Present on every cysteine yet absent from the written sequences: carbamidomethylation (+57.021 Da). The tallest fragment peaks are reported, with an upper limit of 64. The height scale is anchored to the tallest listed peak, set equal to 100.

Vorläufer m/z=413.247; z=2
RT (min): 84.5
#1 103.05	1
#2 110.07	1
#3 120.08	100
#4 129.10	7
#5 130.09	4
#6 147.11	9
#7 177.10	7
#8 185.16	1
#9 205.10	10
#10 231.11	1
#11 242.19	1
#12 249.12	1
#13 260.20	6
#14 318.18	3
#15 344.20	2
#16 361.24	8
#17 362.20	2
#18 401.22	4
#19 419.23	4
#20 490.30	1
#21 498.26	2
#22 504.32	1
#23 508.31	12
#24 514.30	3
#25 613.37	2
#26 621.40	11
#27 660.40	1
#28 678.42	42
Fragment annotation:
y1 +K	147.11
y2 +L	260.20
y3 +T	361.24
y4 +F	508.31
y5 +L	621.40
y6 +G	678.42
b2 +FG	205.10
b3 +L	318.18
y1-18	129.10
y1-17	130.09
y2-18	242.19
y4-18	490.30
y6-18	660.40
a2	177.10
int(FT-18)	231.11
int(FT)	249.12
int(GLFT)	419.23
immonium F	120.08
Rank 1: FGLFTLK (very high, 99%)
Modifications: none
Formula: C42H64N8O9
Calculated mass: 824.4796 Da
Share of listed intensity explained: 92%
Cleavages seen: 6 of 6
Organism: Bacteroides intestinalis
Precursor neutral mass: 824.479 Da

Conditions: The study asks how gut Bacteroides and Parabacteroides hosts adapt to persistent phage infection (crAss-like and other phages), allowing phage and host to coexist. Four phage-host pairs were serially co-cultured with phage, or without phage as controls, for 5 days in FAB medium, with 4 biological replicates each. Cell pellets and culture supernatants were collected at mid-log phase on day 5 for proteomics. The proteins were cleaved with trypsin. For these measurements the instrument was Orbitrap Exploris 480 and fragmentation was done by HCD.